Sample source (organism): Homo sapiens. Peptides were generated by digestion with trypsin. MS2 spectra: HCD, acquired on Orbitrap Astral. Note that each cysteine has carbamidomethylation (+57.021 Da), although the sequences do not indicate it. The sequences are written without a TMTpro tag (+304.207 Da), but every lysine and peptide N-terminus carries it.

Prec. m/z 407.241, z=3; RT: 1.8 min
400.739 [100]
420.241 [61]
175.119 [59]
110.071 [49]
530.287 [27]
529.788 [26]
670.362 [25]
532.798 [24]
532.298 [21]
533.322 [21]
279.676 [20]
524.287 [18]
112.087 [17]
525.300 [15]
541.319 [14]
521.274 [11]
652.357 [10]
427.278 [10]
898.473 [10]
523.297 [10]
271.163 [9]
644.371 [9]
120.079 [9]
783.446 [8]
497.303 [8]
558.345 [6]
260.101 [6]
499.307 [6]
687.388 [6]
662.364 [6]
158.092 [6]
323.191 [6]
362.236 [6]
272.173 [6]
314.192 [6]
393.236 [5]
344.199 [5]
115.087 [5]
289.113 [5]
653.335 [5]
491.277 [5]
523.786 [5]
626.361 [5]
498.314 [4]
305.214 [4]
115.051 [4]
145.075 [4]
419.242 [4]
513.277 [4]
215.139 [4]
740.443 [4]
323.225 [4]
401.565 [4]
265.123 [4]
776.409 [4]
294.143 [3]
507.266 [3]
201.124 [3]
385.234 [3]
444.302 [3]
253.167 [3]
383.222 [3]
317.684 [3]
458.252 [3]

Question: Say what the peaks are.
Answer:
y1 +R: 175.119
y3 +LR: 444.302
y4 +N: 558.345
y4 2+: 279.676
y5 +E: 687.388
y5 2+: 344.199
y6 2+ +I: 400.739
b1 +D: 420.241
b2 +I: 533.322
b3 +E: 662.364
b4 +N: 776.409
b6 2+ +LR: 523.297
y1-NH3: 158.092
y2-NH3: 314.192
y3-NH3: 427.278
y4-NH3: 541.319
y4-NH3 2+: 271.163
y5-NH3: 670.362
y6-NH3: 783.446
prec-NH3 3+: 401.565
internal ENLR: 513.277
R-NH3 immonium: 112.087
tag ion: 305.214

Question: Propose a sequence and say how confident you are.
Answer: DIENLRR
P(correct): 99%

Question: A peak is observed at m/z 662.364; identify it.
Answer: mz=662.364; ion=b3; description=the first 3 residues (DIE), charge 1+

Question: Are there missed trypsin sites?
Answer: 1 found, after R6.